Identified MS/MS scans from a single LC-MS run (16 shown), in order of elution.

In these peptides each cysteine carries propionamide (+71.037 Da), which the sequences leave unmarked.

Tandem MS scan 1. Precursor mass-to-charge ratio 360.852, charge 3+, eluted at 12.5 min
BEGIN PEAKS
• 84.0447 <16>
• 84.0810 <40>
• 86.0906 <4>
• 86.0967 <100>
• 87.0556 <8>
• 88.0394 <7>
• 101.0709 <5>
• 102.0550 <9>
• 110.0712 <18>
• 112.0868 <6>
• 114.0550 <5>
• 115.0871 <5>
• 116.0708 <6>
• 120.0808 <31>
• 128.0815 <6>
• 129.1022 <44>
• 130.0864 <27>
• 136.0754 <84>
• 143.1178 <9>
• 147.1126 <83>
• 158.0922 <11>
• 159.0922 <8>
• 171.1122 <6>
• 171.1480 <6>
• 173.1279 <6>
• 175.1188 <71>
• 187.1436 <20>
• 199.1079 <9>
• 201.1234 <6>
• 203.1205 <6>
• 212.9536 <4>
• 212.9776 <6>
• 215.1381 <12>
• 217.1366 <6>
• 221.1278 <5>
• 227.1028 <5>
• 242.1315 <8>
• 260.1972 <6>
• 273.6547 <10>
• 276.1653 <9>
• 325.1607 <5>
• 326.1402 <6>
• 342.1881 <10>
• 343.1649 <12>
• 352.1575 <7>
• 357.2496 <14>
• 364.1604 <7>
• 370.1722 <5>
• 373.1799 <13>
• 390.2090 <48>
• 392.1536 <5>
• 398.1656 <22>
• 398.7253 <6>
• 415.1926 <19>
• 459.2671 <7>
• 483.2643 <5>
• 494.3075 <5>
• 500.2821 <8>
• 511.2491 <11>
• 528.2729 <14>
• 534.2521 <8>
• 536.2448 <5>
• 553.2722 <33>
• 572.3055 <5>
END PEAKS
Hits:
  KGDNIYNTR [very strong, 99%]
Monoisotopic mass: 1079.5360 Da
Cleavages seen: 5 of 8
Protein: Elongation factor G, mitochondrial (GFM1, A0AAA9TGR1)
Residues: 388-396
Ion assignments: 175.1188 [y1 +R]; 276.1653 [y2 +T]; 390.2090 [y3 +N]; 553.2722 [y4 +Y]; 415.1926 [b4]; 528.2729 [b5 +I]; 158.0922 [y1-NH3]; 373.1799 [y3-NH3]; 536.2448 [y4-NH3]; 398.1656 [b4-NH3]; 511.2491 [b5-NH3]; 500.2821 [a5]; 84.0810 [K-NH3 immonium]; 86.0967 [L/I immonium]; 87.0556 [N immonium]; 88.0394 [D immonium]; 112.0868 [R-NH3 immonium]; 136.0754 [Y immonium]

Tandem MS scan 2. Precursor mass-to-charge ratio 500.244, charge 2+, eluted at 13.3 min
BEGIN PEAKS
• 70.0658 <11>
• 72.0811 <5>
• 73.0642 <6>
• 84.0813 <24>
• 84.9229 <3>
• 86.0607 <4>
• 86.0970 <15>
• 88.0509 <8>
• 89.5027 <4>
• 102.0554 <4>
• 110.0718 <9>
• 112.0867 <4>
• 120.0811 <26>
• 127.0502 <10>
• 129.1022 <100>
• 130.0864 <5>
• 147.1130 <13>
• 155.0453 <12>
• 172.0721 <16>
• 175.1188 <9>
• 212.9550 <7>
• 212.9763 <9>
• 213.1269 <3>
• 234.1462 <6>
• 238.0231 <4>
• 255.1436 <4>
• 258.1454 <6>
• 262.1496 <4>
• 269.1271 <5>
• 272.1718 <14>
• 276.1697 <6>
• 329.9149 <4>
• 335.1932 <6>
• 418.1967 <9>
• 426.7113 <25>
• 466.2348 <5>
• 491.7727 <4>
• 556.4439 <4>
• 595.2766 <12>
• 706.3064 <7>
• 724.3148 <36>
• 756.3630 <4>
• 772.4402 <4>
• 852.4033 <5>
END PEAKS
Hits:
  FKEEMTSK [very strong, 99%]
Monoisotopic mass: 998.4743 Da
Cleavages seen: 7 of 7
Protein: Succinyl-CoA:glutarate CoA-transferase (SUGCT, A0AAF6DME1)
Residues: 330-337
Ion assignments: 147.1130 [y1 +K]; 234.1462 [y2 +S]; 335.1932 [y3 +T]; 466.2348 [y4 +M]; 595.2766 [y5 +E]; 724.3148 [y6 +E]; 852.4033 [y7 +K]; 426.7113 [y7++]; 276.1697 [b2 +FK]; 129.1022 [y1-H2O]; 130.0864 [y1-NH3]; 706.3064 [y6-H2O]; 418.1967 [y7-NH3++]; 84.0813 [K-NH3 immonium]; 102.0554 [E immonium]; 120.0811 [F immonium]

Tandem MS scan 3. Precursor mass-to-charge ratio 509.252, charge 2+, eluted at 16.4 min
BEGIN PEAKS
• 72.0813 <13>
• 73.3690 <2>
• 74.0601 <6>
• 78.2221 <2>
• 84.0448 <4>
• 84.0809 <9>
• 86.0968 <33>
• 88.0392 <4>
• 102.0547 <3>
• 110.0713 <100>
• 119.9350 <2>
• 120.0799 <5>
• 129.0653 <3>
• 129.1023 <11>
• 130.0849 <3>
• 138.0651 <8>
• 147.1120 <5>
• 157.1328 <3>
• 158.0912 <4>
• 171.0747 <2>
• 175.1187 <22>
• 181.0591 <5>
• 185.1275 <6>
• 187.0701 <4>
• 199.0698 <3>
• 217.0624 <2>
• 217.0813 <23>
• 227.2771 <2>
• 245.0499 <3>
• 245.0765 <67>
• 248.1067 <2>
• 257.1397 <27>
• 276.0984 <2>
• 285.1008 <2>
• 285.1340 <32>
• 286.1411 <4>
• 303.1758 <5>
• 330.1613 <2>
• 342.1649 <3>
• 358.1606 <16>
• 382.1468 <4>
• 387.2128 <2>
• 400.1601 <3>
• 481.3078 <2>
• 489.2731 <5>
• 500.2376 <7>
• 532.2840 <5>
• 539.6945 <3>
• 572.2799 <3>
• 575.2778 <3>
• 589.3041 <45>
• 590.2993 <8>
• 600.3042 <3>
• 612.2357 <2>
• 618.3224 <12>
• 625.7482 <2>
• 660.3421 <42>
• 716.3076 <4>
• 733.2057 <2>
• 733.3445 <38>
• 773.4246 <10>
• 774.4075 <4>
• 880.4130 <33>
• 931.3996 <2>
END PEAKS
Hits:
  DELAGTQQR [very strong, 99%]
Monoisotopic mass: 1016.4887 Da
Cleavages seen: 6 of 8
Protein: Kinesin light chain 4 (KLC4, Q2HJJ0)
Residues: 121-129
Ion assignments: 175.1187 [y1 +R]; 303.1758 [y2 +Q]; 532.2840 [y4 +TQ]; 589.3041 [y5 +G]; 660.3421 [y6 +A]; 773.4246 [y7 +L]; 387.2128 [y7++]; 245.0765 [b2 +DE]; 358.1606 [b3 +L]; 158.0912 [y1-NH3]; 572.2799 [y5-NH3]; 88.0392 [a1]; 217.0813 [a2]; 129.0653 [int(AG)]; 157.1328 [int(LA-CO)]; 185.1275 [int(LA)]; 74.0601 [T immonium]; 84.0448 [E-H2O immonium]; 86.0968 [L/I immonium]; 102.0547 [E immonium]
Likely interfering peptide: HFDETVNR [z=2] - 285.1340 [b2]; 400.1601 [b3]; 618.3224 [y5]; 733.3445 [y6]; 880.4130 [y7]

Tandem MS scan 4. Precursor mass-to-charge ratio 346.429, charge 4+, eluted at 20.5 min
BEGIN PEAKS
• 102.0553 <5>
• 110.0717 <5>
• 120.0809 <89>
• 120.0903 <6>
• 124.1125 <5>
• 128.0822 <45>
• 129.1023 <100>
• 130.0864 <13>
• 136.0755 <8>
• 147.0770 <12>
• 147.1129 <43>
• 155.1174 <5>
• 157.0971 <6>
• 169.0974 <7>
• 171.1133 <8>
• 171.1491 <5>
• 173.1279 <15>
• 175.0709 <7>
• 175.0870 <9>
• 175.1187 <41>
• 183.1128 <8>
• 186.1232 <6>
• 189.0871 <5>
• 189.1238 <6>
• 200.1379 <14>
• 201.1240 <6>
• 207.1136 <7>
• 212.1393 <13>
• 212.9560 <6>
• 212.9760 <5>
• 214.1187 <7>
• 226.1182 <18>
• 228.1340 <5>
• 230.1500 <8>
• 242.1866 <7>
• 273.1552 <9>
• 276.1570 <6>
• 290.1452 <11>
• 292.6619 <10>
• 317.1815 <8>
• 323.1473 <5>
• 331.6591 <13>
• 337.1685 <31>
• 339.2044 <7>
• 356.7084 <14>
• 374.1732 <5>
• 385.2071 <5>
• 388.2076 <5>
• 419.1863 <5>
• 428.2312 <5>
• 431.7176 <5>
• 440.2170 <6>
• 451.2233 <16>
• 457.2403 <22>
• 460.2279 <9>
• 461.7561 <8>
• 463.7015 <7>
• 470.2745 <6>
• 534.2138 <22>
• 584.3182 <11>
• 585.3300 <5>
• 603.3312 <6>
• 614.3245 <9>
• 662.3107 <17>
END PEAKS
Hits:
  KTSFGSLKDEDR [very strong, 99%]
Monoisotopic mass: 1381.6838 Da
Cleavages seen: 9 of 11
Protein: NADH dehydrogenase [ubiquinone] flavoprotein 1, mitochondrial (NDUFV1, P25708)
Residues: 29-40
Ion assignments: 175.1187 [y1 +R]; 290.1452 [y2 +D]; 419.1863 [y3 +E]; 534.2138 [y4 +D]; 662.3107 [y5 +K]; 331.6591 [y5++]; 431.7176 [y7++ +SL]; 460.2279 [y8++ +G]; 230.1500 [b2 +KT]; 317.1815 [b3 +S]; 323.1473 [y5-NH3++]; 451.2233 [y8-H2O++]; 212.1393 [b2-H2O]; 102.0553 [E immonium]; 120.0809 [F immonium]

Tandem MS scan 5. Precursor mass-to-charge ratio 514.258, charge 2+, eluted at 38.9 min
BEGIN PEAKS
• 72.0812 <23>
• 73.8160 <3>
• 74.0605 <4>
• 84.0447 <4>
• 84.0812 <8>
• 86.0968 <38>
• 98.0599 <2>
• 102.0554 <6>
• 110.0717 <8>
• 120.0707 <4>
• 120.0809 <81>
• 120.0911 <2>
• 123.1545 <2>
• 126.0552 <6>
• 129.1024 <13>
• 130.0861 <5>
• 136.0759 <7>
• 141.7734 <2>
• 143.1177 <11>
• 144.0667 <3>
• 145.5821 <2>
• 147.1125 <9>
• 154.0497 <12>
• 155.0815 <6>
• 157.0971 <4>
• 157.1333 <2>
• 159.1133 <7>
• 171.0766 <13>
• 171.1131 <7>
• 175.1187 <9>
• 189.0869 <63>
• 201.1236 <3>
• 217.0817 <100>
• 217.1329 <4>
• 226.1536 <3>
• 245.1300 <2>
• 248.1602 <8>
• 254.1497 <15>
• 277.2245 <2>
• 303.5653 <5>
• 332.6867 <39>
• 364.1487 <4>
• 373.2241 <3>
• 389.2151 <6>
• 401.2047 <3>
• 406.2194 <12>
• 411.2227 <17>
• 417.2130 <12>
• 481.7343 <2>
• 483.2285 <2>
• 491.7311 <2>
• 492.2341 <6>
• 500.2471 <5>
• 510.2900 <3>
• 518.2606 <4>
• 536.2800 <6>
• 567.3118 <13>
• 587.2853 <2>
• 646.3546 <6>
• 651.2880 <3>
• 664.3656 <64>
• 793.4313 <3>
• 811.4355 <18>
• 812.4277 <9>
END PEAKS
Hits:
  SEFPGVYTK [very strong, 99%]
Monoisotopic mass: 1026.5022 Da
Cleavages seen: 7 of 8
Protein: Complement factor I (CFI, A0A3Q1MIF4)
Residues: 588-596
Ion assignments: 147.1125 [y1 +K]; 248.1602 [y2 +T]; 411.2227 [y3 +Y]; 510.2900 [y4 +V]; 567.3118 [y5 +G]; 664.3656 [y6 +P]; 332.6867 [y6++]; 811.4355 [y7 +F]; 406.2194 [y7++]; 217.0817 [b2 +SE]; 364.1487 [b3 +F]; 129.1024 [y1-H2O]; 130.0861 [y1-NH3]; 646.3546 [y6-H2O]; 189.0869 [a2]; 155.0815 [int(PG)]; 157.0971 [int(GV)]; 217.1329 [int(FP-CO)]; 245.1300 [int(FP)]; 254.1497 [int(PGV)]; 417.2130 [int(PGVY)]; 518.2606 [int(PGVYT)]; 72.0812 [V immonium]; 74.0605 [T immonium]; 84.0447 [E-H2O immonium]; 84.0812 [K-NH3 immonium]; 102.0554 [E immonium]; 120.0809 [F immonium]; 136.0759 [Y immonium]

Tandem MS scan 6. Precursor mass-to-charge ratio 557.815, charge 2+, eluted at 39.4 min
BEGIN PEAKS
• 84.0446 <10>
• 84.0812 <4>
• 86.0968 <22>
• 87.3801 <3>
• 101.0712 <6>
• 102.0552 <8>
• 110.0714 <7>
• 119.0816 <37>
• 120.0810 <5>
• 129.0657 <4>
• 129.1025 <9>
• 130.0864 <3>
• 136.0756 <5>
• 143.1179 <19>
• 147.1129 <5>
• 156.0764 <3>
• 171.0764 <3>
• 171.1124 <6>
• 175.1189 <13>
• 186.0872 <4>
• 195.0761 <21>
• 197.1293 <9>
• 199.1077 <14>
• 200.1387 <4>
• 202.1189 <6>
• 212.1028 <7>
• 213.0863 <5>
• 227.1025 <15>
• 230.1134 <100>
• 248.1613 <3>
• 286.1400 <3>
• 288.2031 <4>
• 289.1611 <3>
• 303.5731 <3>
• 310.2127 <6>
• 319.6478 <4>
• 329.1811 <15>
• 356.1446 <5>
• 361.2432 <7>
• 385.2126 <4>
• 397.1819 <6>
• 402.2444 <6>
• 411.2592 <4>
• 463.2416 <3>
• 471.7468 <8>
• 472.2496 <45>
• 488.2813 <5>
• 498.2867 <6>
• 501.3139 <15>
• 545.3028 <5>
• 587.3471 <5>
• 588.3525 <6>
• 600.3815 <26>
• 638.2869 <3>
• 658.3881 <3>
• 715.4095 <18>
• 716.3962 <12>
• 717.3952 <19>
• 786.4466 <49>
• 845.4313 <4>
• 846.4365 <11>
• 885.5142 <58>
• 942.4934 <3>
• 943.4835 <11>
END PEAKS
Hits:
  TQVADVVINR [very strong, 99%]
Monoisotopic mass: 1113.6142 Da
Cleavages seen: 8 of 9
Protein: Fatty acid synthase (FASN, Q71SP7)
Residues: 1077-1086
Ion assignments: 175.1189 [y1 +R]; 289.1611 [y2 +N]; 402.2444 [y3 +I]; 501.3139 [y4 +V]; 600.3815 [y5 +V]; 715.4095 [y6 +D]; 786.4466 [y7 +A]; 885.5142 [y8 +V]; 230.1134 [b2 +TQ]; 329.1811 [b3 +V]; 498.2867 [y9-H2O++]; 212.1028 [b2-H2O]; 213.0863 [b2-NH3]; 202.1189 [a2]; 286.1400 [int(VAD)]; 84.0446 [Q-NH3 immonium]; 86.0968 [L/I immonium]; 101.0712 [Q immonium]
Likely interfering peptide: AVPEEVELAR [z=2] - 171.1124 [b2]; 488.2813 [y4]; 587.3471 [y5]; 716.3962 [y6]; 845.4313 [y7]; 942.4934 [y8]

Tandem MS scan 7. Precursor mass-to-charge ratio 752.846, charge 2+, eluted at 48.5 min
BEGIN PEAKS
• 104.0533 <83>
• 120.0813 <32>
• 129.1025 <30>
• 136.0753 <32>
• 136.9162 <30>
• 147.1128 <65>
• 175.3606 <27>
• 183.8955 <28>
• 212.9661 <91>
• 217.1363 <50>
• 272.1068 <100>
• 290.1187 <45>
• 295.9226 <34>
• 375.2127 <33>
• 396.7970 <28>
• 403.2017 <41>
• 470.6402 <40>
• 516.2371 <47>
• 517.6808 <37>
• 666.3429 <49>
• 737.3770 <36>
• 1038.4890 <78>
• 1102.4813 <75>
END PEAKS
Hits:
  ASMIAM(+15.99)M(+15.99)AGSDFIK [strong, 90%]
Monoisotopic mass: 1503.6772 Da
Cleavages seen: 6 of 13
Protein: Deoxyribose-phosphate aldolase (DERA, Q3T0V9)
Residues: 205-218
Ion assignments: 147.1128 [y1 +K]; 666.3429 [y6]; 737.3770 [y7 +A]; 516.2371 [y9++ +M(+15.99)M(+15.99)]; 1102.4813 [y10 +A]; 290.1187 [b3 +ASM]; 403.2017 [b4 +I]; 129.1025 [y1-H2O]; 1038.4890 [y10-CH4SO]; 272.1068 [b3-H2O]; 104.0533 [M immonium]; 120.0813 [F immonium]

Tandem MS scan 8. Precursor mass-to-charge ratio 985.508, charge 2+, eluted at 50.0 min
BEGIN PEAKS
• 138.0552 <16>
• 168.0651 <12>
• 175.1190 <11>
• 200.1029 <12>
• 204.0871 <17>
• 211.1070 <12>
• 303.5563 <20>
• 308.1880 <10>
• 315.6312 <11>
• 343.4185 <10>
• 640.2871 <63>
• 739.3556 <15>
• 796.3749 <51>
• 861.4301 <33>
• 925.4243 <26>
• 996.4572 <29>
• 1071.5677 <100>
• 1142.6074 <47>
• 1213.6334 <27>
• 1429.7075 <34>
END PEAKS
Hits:
  EVAQLSEAAPLPTETQASK [strong, 90%]
Monoisotopic mass: 1969.0004 Da
Cleavages seen: 5 of 18
Protein: AP-1 complex subunit gamma (AP1G2, F6QYT8)
Residues: 703-721
Ion assignments: 861.4301 [y8]; 1071.5677 [y10 +PL]; 1142.6074 [y11 +A]; 1213.6334 [y12 +A]; 1429.7075 [y14 +SE]; 211.1070 [b2-H2O]; 739.3556 [b7-H2O]; 200.1029 [int(AQ)]

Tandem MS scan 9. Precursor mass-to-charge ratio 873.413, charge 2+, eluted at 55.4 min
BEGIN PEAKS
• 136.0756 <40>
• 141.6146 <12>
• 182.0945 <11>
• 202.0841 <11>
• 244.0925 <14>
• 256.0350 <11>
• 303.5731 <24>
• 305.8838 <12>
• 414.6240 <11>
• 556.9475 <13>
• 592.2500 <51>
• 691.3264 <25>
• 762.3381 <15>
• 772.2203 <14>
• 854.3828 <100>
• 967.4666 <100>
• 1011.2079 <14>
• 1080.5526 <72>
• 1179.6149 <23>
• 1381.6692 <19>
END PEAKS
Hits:
  YSNSDVIIYVGCGER [very strong, 99%]
Monoisotopic mass: 1744.8090 Da
Cleavages seen: 7 of 14
Protein: V-type proton ATPase catalytic subunit A (ATP6V1A, P31404)
Residues: 266-280
Ion assignments: 592.2500 [y5]; 691.3264 [y6 +V]; 854.3828 [y7 +Y]; 967.4666 [y8 +I]; 1080.5526 [y9 +I]; 1179.6149 [y10 +V]; 1381.6692 [y12 +SD]; 762.3381 [b7-NH3]; 202.0841 [int(SN)]; 136.0756 [Y immonium]

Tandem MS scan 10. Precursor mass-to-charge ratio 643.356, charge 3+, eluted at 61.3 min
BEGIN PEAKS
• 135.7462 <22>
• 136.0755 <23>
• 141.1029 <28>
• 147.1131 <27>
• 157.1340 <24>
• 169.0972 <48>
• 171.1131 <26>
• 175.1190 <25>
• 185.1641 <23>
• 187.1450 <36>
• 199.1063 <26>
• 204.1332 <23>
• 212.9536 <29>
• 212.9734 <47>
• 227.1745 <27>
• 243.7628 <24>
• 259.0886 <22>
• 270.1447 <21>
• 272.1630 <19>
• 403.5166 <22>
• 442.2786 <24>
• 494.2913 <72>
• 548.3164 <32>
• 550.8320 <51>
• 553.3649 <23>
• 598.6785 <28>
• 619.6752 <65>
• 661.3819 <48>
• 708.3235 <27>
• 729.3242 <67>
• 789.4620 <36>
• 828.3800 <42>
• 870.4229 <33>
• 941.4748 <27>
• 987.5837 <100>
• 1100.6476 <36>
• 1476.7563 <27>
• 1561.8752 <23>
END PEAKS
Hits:
  APGM(+15.99)DQLVLPTKLLSSNK [strong, 90%]
Monoisotopic mass: 1927.0448 Da
Cleavages seen: 7 of 17
Protein: Mitochondrial amidoxime reducing component 2 (MTARC2, Q1LZH1)
Residues: 127-144
Ion assignments: 147.1131 [y1 +K]; 661.3819 [y6]; 987.5837 [y9 +PTK]; 494.2913 [y9++]; 1100.6476 [y10 +L]; 550.8320 [y10++]; 619.6752 [y17+++]; 169.0972 [b2 +AP]; 729.3242 [b7]; 828.3800 [b8 +V]; 941.4748 [b9 +L]; 141.1029 [a2]; 171.1131 [int(PT-CO)]; 199.1063 [int(PT)]; 227.1745 [int(LL)]; 553.3649 [int(PTKLL)]

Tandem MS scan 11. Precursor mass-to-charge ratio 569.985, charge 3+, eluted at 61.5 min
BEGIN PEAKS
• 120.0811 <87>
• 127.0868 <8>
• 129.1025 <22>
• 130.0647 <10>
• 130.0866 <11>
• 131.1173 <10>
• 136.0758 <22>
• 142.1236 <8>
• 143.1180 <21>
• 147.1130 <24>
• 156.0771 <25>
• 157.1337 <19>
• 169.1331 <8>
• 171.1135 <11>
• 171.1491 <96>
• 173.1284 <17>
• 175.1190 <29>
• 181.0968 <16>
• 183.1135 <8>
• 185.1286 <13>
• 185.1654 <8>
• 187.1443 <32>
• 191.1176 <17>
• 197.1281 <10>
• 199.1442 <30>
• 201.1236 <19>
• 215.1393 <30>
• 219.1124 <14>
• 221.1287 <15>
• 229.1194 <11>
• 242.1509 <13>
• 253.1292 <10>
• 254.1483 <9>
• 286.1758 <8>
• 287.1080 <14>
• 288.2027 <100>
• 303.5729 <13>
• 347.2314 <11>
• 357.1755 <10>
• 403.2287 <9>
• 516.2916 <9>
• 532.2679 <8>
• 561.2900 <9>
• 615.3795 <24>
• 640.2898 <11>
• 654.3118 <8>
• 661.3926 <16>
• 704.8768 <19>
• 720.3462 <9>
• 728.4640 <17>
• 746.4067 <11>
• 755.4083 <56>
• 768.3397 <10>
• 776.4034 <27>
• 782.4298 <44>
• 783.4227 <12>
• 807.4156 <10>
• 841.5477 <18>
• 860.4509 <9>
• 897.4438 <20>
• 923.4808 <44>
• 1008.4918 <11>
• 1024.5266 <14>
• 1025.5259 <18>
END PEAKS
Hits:
  VVTGGSDNHLILVDLR [very strong, 99%]
Monoisotopic mass: 1706.9315 Da
Cleavages seen: 8 of 15
Protein: Serine hydroxymethyltransferase, cytosolic (SHMT1, Q5E9P9)
Residues: 349-364
Ion assignments: 175.1190 [y1 +R]; 288.2027 [y2 +L]; 403.2287 [y3 +D]; 615.3795 [y5 +LV]; 728.4640 [y6 +I]; 841.5477 [y7 +L]; 704.8768 [y13++]; 755.4083 [y14++ +T]; 199.1442 [b2 +VV]; 746.4067 [y14-H2O++]; 171.1491 [a2]

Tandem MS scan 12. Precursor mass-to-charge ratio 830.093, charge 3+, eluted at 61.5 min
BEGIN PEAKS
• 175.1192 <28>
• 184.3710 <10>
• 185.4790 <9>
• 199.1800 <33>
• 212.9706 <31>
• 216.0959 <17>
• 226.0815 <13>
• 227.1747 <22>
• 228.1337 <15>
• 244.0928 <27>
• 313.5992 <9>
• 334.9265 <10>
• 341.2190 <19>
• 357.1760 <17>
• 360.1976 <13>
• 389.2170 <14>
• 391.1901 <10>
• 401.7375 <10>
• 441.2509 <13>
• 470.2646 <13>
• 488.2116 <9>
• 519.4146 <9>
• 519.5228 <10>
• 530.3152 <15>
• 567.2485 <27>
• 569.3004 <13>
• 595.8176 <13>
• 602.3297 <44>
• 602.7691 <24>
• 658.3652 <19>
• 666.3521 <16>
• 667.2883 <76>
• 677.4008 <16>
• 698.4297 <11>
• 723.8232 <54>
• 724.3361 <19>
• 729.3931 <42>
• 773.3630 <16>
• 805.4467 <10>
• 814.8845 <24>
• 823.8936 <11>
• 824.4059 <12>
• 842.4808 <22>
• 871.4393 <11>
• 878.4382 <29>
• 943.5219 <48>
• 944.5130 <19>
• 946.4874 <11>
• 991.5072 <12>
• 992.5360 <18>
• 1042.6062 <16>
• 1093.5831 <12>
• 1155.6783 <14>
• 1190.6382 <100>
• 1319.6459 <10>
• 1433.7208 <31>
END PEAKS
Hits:
  SPRPHNEEDAAELVTIAQAVNAR [strong, 90%]
Monoisotopic mass: 2487.2466 Da
Cleavages seen: 10 of 22
Protein: Ubiquitin-like modifier-activating enzyme 1 (UBA1, A3KMV5)
Residues: 346-368
Ion assignments: 175.1192 [y1 +R]; 360.1976 [y3 +NA]; 658.3652 [y6 +QAV]; 729.3931 [y7 +A]; 842.4808 [y8 +I]; 943.5219 [y9 +T]; 1042.6062 [y10 +V]; 1155.6783 [y11 +L]; 567.2485 [b10++]; 602.7691 [b11++ +A]; 667.2883 [b12++ +E]; 723.8232 [b13++ +L]; 773.3630 [b14++ +V]; 823.8936 [b15++ +T]; 814.8845 [b15-H2O++]; 871.4393 [b16-H2O++]; 824.4059 [precursor-NH3+++]

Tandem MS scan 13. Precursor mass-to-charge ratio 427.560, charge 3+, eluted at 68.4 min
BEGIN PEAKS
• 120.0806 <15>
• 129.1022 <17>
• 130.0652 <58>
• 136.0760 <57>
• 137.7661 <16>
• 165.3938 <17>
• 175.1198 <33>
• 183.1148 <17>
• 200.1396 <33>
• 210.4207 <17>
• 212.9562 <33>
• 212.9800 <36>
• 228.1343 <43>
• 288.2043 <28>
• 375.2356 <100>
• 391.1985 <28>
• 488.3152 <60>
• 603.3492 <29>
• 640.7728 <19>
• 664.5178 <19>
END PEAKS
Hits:
  NLYWTDISLR [very strong, 99%]
Monoisotopic mass: 1279.6561 Da
Cleavages seen: 7 of 9
Protein: Low-density lipoprotein receptor-related protein 2 (LRP2, F1N6H1)
Residues: 1522-1531
Ion assignments: 175.1198 [y1 +R]; 288.2043 [y2 +L]; 375.2356 [y3 +S]; 488.3152 [y4 +I]; 603.3492 [y5 +D]; 228.1343 [b2 +NL]; 391.1985 [b3 +Y]; 200.1396 [a2]; 136.0760 [Y immonium]

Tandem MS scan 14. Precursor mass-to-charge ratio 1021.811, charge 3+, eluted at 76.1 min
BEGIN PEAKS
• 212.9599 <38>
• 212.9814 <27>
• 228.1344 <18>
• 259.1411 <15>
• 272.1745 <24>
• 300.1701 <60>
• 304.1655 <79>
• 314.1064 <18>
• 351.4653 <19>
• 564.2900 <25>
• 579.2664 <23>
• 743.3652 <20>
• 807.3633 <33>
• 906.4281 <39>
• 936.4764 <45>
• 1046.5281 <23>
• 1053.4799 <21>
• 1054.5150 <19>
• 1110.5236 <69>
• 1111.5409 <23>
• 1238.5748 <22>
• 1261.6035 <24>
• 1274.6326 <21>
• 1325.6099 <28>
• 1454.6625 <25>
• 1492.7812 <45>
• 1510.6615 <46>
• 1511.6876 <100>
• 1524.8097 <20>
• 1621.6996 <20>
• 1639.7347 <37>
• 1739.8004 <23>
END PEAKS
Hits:
  LWYTVDKAPEAWDYSQGFVNEEM(+15.99)IR [strong, 90%]
Monoisotopic mass: 3062.4120 Da
Cleavages seen: 8 of 24
Protein: NADH-cytochrome b5 reductase 3 (CYB5R3, P07514)
Residues: 235-259
Ion assignments: 807.3633 [y6]; 906.4281 [y7 +V]; 1110.5236 [y9 +GF]; 1238.5748 [y10 +Q]; 1325.6099 [y11 +S]; 300.1701 [b2 +LW]; 564.2900 [b4 +YT]; 1274.6326 [b11]; 743.3652 [y6-CH4SO]; 1046.5281 [y9-CH4SO]; 1261.6035 [y11-CH4SO]; 272.1745 [a2]; 304.1655 [int(GFV)]

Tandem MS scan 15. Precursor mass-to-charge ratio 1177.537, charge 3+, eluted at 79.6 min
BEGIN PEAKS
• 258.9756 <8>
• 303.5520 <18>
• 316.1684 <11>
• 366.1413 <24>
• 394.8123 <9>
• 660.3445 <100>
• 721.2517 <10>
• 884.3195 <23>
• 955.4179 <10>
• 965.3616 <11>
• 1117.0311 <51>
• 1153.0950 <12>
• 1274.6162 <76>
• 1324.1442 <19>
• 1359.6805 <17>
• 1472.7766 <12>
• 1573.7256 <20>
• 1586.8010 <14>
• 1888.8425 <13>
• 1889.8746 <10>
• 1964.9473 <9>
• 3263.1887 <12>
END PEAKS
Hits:
  DGSCSAEYVPFAPGDYDVNITYGGAHIPGSPFR [strong, 90%]
Monoisotopic mass: 3529.5885 Da
Cleavages seen: 8 of 32
Protein: Filamin B (FLNB, E1BKX7)
Residues: 1380-1412
Ion assignments: 660.3445 [y6]; 1359.6805 [y13]; 1472.7766 [y14 +I]; 1586.8010 [y15 +N]; 1117.0311 [y21++]; 1274.6162 [y24++ +PFA]; 1324.1442 [y25++ +V]; 721.2517 [b7]; 884.3195 [b8 +Y]; 965.3616 [b9-H2O]; 316.1684 [int(PFA)]

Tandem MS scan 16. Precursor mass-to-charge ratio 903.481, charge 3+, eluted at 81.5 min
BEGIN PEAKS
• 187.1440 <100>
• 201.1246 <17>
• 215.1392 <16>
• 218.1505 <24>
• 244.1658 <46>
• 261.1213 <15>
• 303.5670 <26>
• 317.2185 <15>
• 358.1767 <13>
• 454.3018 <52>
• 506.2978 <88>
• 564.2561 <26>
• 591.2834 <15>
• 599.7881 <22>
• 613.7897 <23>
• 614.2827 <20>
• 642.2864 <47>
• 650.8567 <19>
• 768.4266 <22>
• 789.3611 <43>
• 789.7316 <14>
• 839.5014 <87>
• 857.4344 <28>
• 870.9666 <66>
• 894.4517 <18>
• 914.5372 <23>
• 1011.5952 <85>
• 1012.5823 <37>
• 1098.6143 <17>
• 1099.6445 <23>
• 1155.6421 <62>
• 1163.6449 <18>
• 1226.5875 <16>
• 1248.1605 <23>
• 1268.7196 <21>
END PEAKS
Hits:
  TIPYSDKLFEM(+15.99)VLGSPPYTVPLPK [strong, 90%]
Monoisotopic mass: 2707.4183 Da
Cleavages seen: 8 of 23
Protein: MICOS complex subunit MIC60 (IMMT, F1MXX0)
Residues: 78-101
Ion assignments: 244.1658 [y2 +PK]; 454.3018 [y4 +PL]; 914.5372 [y8]; 1011.5952 [y9 +P]; 506.2978 [y9++]; 1098.6143 [y10 +S]; 1155.6421 [y11 +G]; 1268.7196 [y12 +L]; 215.1392 [b2 +TI]; 187.1440 [a2]; 201.1246 [int(TV)]; 261.1213 [int(PY)]; 358.1767 [int(PPY)]

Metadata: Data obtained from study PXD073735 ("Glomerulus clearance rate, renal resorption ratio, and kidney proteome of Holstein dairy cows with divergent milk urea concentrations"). The sample was sourced from Bos taurus. Proteolysis: trypsin. The measurements were made on Q Exactive HF.